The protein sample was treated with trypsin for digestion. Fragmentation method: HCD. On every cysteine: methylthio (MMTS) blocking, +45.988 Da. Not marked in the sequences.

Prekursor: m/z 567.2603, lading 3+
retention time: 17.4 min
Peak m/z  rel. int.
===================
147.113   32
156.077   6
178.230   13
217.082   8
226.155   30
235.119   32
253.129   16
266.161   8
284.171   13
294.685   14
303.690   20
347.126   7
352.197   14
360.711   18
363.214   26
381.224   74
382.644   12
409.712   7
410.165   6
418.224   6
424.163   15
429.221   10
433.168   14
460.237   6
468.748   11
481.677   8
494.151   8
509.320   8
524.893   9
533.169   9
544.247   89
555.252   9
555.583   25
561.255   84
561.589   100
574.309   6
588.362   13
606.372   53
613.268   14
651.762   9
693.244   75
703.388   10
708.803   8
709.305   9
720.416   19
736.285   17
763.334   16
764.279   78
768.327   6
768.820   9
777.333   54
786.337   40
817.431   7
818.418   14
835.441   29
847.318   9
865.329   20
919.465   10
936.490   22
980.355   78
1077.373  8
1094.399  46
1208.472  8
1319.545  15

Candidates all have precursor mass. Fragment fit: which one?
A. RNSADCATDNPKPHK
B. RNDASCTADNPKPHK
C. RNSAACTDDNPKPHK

Option: A; peptide: RNSADCATDNPKPHK.

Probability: 99%
Peak annotations:
mz,ion
147.113,y1
284.171,y2
381.224,y3
509.320,y4
606.372,y5
303.690,y5^2
720.416,y6
360.711,y6^2
835.441,y7
418.224,y7^2
936.490,y8
468.748,y8^2
429.221,b4
544.247,b5
693.244,b6
347.126,b6^2
764.279,b7
382.644,b7^2
865.329,b8
433.168,b8^2
980.355,b9
1094.399,b10
1319.545,b12
708.803,b13^2
777.333,b14^2
266.161,y2-H2O
363.214,y3-H2O
703.388,y6-NH3
352.197,y6-NH3^2
817.431,y7-H2O
818.418,y7-NH3
409.712,y7-NH3^2
919.465,y8-NH3
460.237,y8-NH3^2
763.334,y14-H2O^2
847.318,b8-H2O
424.163,b8-H2O^2
481.677,b9-H2O^2
1077.373,b10-NH3
651.762,b12-NH3^2
768.327,b14-H2O^2
768.820,b14-NH3^2
736.285,a7
561.255,prec-H2O^3
561.589,prec-NH3^3
217.082,int TD
226.155,int PK
235.119,int PH
709.305,b13^2 M+1